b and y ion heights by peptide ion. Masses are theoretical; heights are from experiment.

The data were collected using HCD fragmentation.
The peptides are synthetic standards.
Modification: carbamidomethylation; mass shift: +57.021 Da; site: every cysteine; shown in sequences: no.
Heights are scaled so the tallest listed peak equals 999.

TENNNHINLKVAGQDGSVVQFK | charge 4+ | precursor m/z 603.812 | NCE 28
	147.113 (149) y1+
	231.098 (310) b2+
	294.181 (135) y2+
	310.692 (37) y5++
	355.646 (31) b6++
	422.240 (71) y3+
	521.308 (373) y4+
	550.273 (41) b15+++
	569.280 (72) b16+++
	589.799 (38) b10++
	598.291 (415) b17+++
	620.377 (212) y5+
	631.313 (45) b18+++
	639.333 (51) b11++
	681.872 (37) y13++
	690.036 (40) y19+++
	703.363 (38) b13++
	707.409 (170) y6+
	728.050 (999) y20+++
	764.430 (171) y7+
	767.392 (135) b14++
	771.065 (192) y21+++
	795.436 (85) y15++
	824.906 (63) b15++
	851.978 (60) y16++
	853.416 (62) b16++
	879.457 (128) y8+
	896.932 (140) b17++
	946.466 (50) b18++
	1050.496 (71) b9+
	1135.574 (41) y11+

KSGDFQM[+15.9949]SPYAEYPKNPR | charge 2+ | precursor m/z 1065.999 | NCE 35
	175.119 (81) y1+
	216.134 (29) b2+
	272.172 (481) y2+
	273.156 (33) b3+
	386.215 (176) y3+
	388.183 (303) b4+
	514.310 (60) y4+
	535.251 (110) b5+
	611.362 (863) y5+
	617.814 (53) y10++
	661.330 (27) y11++
	663.310 (129) b6+
	679.290 (8) b12++
	734.848 (10) y12++
	774.426 (536) y6+
	810.345 (30) b7+
	872.412 (23) y14++
	897.377 (60) b8+
	903.468 (198) y7+
	930.417 (18) b16++
	958.436 (27) y16++
	974.505 (238) y8+
	1001.952 (27) y17++
	1137.569 (112) y9+
	1157.493 (14) b10+
	1228.530 (14) b11+
	1234.621 (999) y10+
	1321.654 (515) y11+
	1357.573 (26) b12+
	1468.689 (64) y12+
	1520.636 (26) b13+
	1596.748 (29) y13+
	1743.816 (23) y14+
	1859.827 (7) b16+

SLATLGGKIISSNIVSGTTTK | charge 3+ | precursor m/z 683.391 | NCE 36
	147.113 (185) y1+
	201.123 (972) b2+
	248.160 (232) y2+
	272.160 (285) b3+
	349.208 (160) y3+
	373.208 (150) b4+
	507.277 (287) y5+
	594.309 (999) y6+
	693.378 (964) y7+
	728.430 (62) b8+
	806.462 (183) y8+
	841.514 (227) b9+
	920.505 (123) y9+
	1007.537 (160) y10+
	1094.569 (480) y11+
	1207.653 (367) y12+
	1242.705 (60) b13+
	1320.737 (125) y13+

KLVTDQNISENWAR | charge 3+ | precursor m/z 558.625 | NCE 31
	175.119 (58) y1+
	216.621 (2) y3++
	242.186 (19) b2+
	246.156 (48) y2+
	273.643 (4) y4++
	341.255 (95) b3+
	343.198 (11) b6++
	381.680 (8) y6++
	400.219 (31) b7++
	432.235 (64) y3+
	438.222 (3) y7++
	442.302 (35) b4+
	456.761 (13) b8++
	500.277 (11) b9++
	546.278 (216) y4+
	557.329 (93) b5+
	675.321 (215) y5+
	685.388 (135) b6+
	762.353 (999) y6+
	799.431 (398) b7+
	875.437 (71) y7+
	912.515 (35) b8+
	989.480 (31) y8+
	999.547 (7) b9+

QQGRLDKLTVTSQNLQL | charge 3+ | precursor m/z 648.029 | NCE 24
	132.102 (472) y1+
	257.124 (53) b2+
	260.160 (332) y2+
	570.330 (68) b10++
	583.331 (134) b5+
	664.370 (49) b12++
	698.358 (43) b6+
	702.378 (62) y6+
	728.399 (268) b13++
	785.421 (999) b14++
	826.453 (67) b7+
	841.963 (502) b15++
	843.481 (53) y15++
	905.992 (209) b16++

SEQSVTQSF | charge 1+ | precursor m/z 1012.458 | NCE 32
	166.086 (219) y1+
	217.082 (746) b2+
	253.118 (160) y2+
	345.140 (999) b3+
	381.177 (437) y3+
	432.173 (979) b4+
	482.225 (202) y4+
	531.241 (155) b5+
	632.289 (211) b6+
	847.379 (64) b8+

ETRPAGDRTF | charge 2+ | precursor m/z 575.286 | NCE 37
	166.086 (148) y1+
	231.098 (20) b2+
	267.134 (77) y2+
	382.190 (173) y7++
	387.199 (258) b3+
	423.235 (263) y3+
	442.223 (223) b8++
	460.241 (25) y8++
	492.746 (186) b9++
	510.765 (682) y9++
	538.262 (25) y4+
	555.289 (25) b5+
	595.283 (131) y5+
	612.310 (26) b6+
	666.321 (158) y6+
	727.337 (258) b7+
	763.373 (999) y7+

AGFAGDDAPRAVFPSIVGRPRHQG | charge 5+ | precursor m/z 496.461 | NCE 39
	129.066 (352) b2+
	204.098 (118) y2+
	276.134 (318) b3+
	341.157 (237) y3+
	347.171 (37) b4+
	401.895 (81) y11+++
	404.220 (90) y7++
	453.754 (379) y8++
	510.297 (303) y9++
	553.812 (831) y10++
	592.004 (266) y16+++
	594.311 (484) y5+
	602.339 (999) y11++
	615.683 (748) y17+++
	654.026 (491) y18+++
	675.873 (214) y12++
	692.368 (140) y19+++
	711.375 (662) y20+++
	725.407 (118) y13++
	735.054 (353) y21+++
	760.926 (209) y14++
	807.433 (50) y7+
	906.502 (58) y8+

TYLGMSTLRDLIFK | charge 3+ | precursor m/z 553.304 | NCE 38
	147.113 (776) y1+
	265.118 (644) b2+
	294.181 (999) y2+
	407.265 (86) y3+
	520.349 (53) y4+
	546.824 (65) y9++
	612.344 (107) y10++
	635.376 (49) y5+
	640.855 (442) y11++
	697.397 (367) y12++
	791.477 (82) y6+
	904.561 (53) y7+
	1005.609 (126) y8+
	1092.641 (244) y9+
	1223.682 (29) y10+
	1280.703 (143) y11+